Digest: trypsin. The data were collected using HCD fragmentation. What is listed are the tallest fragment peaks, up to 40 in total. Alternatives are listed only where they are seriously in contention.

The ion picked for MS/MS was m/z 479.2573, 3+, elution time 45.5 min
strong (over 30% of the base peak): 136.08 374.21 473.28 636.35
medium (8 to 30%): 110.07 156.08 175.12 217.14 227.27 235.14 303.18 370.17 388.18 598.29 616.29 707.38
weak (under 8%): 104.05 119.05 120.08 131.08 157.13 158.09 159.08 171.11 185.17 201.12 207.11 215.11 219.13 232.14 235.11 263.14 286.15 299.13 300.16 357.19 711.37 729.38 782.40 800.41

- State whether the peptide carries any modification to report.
  No, there is none to report.

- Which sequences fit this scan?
  #1 TGSAALDLAYVAAGR (prob. 99%)

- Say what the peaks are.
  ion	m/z
a2	131.08
imm Y	136.08
y1-NH3	158.09
b2	159.08
internal-VA	171.11
y1	175.12
internal-AY-CO	207.11
y2-NH3	215.11
y2	232.14
internal-AY	235.11
internal-YV-CO	235.14
internal-YV	263.14
y3-NH3	286.15
b4-H2O	299.13
internal-ALD	300.16
y3	303.18
y4-NH3	357.19
b5-H2O	370.17
y4	374.21
b5	388.18
y5	473.28
b7-H2O	598.29
b7	616.29
y6	636.35
y7	707.38
b8-H2O	711.37
b8	729.38
b9-H2O	782.40
b9	800.41

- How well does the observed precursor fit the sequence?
  With a calculated m/z of 479.2562, the error comes to +2.3 ppm.

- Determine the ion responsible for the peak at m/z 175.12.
  The signal at m/z 175.12 corresponds to y1, namely the last residue (R), charge 1+.

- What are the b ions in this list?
  b2, b5, b7, b8 and b9.